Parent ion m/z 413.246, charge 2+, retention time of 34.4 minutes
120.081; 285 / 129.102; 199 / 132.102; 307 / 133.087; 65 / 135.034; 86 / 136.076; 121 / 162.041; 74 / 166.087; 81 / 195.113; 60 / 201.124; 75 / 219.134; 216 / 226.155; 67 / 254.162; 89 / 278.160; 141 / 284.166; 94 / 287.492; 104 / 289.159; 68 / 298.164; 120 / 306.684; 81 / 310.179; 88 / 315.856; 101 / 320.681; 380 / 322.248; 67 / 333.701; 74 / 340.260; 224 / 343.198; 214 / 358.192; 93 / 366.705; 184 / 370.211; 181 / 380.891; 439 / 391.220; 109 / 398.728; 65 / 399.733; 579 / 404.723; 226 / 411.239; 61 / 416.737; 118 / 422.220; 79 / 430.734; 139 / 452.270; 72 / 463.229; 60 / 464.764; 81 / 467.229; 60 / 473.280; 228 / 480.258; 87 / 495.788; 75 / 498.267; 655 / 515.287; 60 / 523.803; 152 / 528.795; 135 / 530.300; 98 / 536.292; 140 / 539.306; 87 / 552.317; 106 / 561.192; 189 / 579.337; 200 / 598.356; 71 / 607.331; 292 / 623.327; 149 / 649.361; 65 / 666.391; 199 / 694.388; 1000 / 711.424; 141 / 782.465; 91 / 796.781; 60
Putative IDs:
  KPGQSPVL, 0.95
Elemental formula: C37H64N10O11
Intensity explained: 25%
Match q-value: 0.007
From protein: Immunoglobulin lambda variable 3-1 (IGLV3-1, P01715)
Protein positions: 57-64
Taxon: Homo sapiens
Precursor neutral mass: 824.477 Da
Order not shown by the fragments: K1-P2, G3-Q4
Peak assignments:
132.102 y1
226.155 b2
411.239 b4
498.267 b5
298.164 b6^2+
694.388 b7
480.258 b5-H2O
289.159 b6-H2O^2+
666.391 a7
467.229 internal PGQSP

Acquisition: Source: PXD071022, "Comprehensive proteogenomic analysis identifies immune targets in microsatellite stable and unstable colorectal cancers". The sample was taken from Homo sapiens. Sample conditions: material: primary tumor tissue (colon); clinical group: colorectal adenocarcinoma; extract: HLA class I peptides (W6/32 immunoprecipitation). Enzyme field: none; sample not digested. The data come from Orbitrap Ascend.